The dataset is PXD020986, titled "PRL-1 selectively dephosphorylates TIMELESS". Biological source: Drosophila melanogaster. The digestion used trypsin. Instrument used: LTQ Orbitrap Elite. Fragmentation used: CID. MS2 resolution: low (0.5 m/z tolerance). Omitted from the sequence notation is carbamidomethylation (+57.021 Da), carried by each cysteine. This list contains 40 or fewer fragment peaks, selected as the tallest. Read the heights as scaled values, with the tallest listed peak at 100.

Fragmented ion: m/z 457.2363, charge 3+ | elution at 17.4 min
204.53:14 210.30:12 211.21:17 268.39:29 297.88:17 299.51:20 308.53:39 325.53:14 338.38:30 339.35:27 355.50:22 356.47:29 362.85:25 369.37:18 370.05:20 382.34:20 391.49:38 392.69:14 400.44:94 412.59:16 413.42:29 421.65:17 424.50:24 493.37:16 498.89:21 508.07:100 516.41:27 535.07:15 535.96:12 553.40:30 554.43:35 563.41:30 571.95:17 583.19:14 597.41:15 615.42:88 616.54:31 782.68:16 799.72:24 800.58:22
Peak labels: 210.30 b2-18; 308.53 y5^2; 338.38 b3-18; 356.47 b3; 400.44 y7^2; 508.07 y9^2; 553.40 b5-18; 554.43 b5-17; 571.95 y10^2; 615.42 y5; 616.54 y5 M+1; 799.72 y7
Putative peptide: QVQSQPSPPHHK (confidence 90%)
Monoisotopic mass: 1368.6898 Da | Precursor error: -2.0 ppm | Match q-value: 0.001 | From protein: LP18708p (nocte, Q9W2U7) | Taxon: Drosophila melanogaster | Order taken from the database: Q1-V2, S4-Q5, P6-S7, P8-K12